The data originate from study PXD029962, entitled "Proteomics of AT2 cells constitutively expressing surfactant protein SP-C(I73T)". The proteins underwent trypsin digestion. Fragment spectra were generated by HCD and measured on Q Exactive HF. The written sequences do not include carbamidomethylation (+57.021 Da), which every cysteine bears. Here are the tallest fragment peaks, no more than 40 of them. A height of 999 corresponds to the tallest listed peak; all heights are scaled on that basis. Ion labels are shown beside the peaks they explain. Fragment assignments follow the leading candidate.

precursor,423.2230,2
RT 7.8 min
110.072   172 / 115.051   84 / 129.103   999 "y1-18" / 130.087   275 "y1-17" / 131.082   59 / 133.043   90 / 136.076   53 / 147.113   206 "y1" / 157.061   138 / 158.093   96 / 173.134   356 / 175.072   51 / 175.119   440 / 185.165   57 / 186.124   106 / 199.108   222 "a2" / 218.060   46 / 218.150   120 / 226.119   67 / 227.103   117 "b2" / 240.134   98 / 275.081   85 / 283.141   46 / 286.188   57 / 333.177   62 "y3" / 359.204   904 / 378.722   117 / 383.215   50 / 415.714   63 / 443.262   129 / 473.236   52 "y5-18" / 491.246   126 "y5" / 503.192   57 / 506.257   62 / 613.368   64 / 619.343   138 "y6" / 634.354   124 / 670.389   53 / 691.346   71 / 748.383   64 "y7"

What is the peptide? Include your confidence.
PEKGTADK (98%)